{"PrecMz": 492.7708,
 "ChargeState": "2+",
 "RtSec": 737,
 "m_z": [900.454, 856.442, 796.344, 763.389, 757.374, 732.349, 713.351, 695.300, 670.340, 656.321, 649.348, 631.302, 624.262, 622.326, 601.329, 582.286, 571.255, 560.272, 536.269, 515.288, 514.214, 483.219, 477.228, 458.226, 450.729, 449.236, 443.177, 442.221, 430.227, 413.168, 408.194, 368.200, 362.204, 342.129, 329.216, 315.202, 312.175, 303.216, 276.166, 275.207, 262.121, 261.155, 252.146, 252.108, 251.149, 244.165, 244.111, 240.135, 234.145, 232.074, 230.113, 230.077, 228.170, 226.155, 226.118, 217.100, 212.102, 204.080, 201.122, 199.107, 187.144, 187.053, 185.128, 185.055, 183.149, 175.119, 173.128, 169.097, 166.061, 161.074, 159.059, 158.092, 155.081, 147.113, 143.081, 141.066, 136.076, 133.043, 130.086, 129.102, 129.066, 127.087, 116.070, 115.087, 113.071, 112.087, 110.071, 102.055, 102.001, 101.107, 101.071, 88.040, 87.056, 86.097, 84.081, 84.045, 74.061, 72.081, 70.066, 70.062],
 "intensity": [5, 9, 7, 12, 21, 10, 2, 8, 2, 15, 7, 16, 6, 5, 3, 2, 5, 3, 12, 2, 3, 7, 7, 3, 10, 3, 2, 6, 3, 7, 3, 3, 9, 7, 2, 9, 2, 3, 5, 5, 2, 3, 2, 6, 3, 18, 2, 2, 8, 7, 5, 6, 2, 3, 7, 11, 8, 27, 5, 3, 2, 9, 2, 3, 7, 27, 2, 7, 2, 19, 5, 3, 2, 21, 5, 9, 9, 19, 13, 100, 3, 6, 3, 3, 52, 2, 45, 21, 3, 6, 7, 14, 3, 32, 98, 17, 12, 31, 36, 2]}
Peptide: KVTPEDAPK 0.99
PTMs: none
Error: -1.7 ppm
Backbone bonds with an ion: 7 of 8
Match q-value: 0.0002
Protein's organism: Mytilus edulis
Order not shown by the fragments: P4-E5
Ion assignments: P immonium 70.066, V immonium 72.081, T immonium 74.061, E-H2O immonium 84.045, K-NH3 immonium 84.081, D immonium 88.040, a1 101.107, E immonium 102.055, y1-H2O 129.102, y1-NH3 130.086, y1 147.113, y2-H2O 226.155, b2 228.170, y2 244.165, y3 315.202, b3 329.216, y4 430.227, y6 656.321, b6 670.340, y7 757.374, y8 856.442

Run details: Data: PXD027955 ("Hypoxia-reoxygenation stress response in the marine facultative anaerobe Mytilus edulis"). This sample is of Mytilus edulis origin. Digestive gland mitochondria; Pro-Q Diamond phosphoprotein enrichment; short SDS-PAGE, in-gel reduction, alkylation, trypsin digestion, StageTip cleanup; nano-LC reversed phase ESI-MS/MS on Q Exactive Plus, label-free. Sample details: material: digestive gland mitochondria; extract: phosphoprotein enrichment; treatment: hypoxia-reoxygenation (10 min anoxia, 15 min reoxygenation). Digestion: trypsin.